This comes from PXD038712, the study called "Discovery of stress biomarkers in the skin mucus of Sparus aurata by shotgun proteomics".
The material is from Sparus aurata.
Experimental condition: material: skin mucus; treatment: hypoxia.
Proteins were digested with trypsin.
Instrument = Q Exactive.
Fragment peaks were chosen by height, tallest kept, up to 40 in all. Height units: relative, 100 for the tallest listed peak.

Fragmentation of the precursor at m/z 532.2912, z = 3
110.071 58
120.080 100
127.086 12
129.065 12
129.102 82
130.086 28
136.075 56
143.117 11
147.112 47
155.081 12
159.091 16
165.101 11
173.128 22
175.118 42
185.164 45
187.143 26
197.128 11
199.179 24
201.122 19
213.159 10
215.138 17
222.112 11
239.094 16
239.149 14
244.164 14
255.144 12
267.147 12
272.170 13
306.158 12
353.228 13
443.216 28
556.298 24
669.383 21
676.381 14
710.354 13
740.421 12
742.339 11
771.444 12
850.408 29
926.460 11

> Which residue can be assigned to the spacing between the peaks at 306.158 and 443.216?
Measured gap 137.058 versus residue mass 137.059: a match to histidine (H).

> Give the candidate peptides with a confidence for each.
{"ENLNRDIALLHMR": 0.90}

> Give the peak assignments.
Imm-H (110.071), y1 (175.118), y3^2 (222.112), y2 (306.158), y3 (443.216), y4 (556.298), y5 (669.383), y11^2 (676.381), y6 (740.421), b6 (742.339), b8 (926.460)